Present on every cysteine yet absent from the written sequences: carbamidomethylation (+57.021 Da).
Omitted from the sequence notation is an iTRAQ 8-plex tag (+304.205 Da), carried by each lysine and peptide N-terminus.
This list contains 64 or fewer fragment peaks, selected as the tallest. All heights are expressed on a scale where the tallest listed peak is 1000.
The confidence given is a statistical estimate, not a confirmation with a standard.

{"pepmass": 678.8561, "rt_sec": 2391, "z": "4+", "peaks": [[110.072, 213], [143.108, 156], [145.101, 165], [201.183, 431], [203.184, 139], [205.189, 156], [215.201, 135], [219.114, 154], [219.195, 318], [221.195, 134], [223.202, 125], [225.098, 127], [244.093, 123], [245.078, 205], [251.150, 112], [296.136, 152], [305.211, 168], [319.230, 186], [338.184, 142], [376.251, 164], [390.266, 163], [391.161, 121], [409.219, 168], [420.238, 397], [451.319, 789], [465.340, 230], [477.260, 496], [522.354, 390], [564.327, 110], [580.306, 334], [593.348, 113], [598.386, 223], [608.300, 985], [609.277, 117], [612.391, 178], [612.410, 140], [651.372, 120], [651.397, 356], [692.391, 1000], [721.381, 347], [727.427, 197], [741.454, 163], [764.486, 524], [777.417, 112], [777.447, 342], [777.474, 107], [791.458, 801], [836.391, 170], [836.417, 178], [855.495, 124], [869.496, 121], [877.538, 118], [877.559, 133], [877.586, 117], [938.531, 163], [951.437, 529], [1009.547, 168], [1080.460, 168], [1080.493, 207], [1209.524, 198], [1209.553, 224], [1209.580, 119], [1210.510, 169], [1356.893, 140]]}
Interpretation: DGMLDDEEFALASHLIEAK
Match confidence: secure
PTMs: only the fixed ones; Molecular formula: C105[13C]14H190N28[15N]2O39S; Calculated mass: 2711.3938 Da; Precursor error: +0.6 ppm; Share of listed intensity explained: 43%; Cleavages seen: 13 of 18; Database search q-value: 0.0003
Identified fragments: 110.072 (immonium H), 296.136 (internal ASH), 305.211 (cleaved tag), 338.184 (internal SHL), 409.219 (internal LASH), 420.238 (b1), 451.319 (y1), 477.260 (b2), 522.354 (y2), 580.306 (a3), 608.300 (b3), 651.397 (y3), 721.381 (b4), 764.486 (y4), 836.417 (b5), 877.559 (y5), 951.437 (b6), 1080.493 (b7), 1209.524 (b8)

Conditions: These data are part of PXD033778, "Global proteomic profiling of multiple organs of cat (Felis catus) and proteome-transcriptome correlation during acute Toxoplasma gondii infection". The sample analysed here came from Felis catus. The sample: time: 7 days post-infection. For digestion, trypsin was used. The instrument used was TripleTOF 5600.